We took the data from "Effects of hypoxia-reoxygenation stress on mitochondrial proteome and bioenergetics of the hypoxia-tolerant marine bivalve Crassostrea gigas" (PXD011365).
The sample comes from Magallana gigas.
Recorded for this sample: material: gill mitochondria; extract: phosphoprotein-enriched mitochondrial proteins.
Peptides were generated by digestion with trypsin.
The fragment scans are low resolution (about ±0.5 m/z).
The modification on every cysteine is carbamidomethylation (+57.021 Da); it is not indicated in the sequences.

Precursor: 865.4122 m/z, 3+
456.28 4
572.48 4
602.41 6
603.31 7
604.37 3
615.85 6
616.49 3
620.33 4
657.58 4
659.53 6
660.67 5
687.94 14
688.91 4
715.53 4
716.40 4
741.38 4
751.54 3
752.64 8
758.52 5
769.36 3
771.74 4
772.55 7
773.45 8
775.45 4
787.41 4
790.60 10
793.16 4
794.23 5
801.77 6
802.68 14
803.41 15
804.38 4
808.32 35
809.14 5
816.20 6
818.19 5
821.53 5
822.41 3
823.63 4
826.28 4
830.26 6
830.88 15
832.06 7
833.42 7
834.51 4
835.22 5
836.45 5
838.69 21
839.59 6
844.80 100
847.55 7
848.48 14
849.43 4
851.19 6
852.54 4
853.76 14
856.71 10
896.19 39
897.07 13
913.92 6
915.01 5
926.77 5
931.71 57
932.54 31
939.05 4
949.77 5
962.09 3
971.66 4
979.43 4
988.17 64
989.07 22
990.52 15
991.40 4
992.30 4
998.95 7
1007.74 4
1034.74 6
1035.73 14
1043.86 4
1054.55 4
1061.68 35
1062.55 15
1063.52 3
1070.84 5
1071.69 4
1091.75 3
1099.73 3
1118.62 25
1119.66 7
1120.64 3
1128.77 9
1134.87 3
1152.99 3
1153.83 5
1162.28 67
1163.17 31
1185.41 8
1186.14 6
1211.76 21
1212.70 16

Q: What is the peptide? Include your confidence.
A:
1. TAVSNFLADATEGSSGEYHPTQGVR (99%)

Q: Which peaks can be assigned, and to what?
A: y(13)++ at 687.94; y(14)++ at 752.64; y(16)++ at 838.69; y(17)++ at 896.19; y(18)++ at 931.71; y(19)++ at 988.17; y(20)++ at 1061.68; y(21)++ at 1118.62; y(22)++ at 1162.28; y(23)++ at 1211.76; y(23)+++ at 808.32; b(6) at 620.33; b(10) at 990.52; y(15)++ or y(23)-NH3+++ at 802.68; b(10) isotope at 991.40

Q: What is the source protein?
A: Intraflagellar transport protein 22 homolog (CGI_10008401, K1QQI3), residues 20 to 44; the same sequence is also encoded elsewhere (other genes: 1).

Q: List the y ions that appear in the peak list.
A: y13, y14, y16, y17, y18, y19, y20, y21, y22 and y23.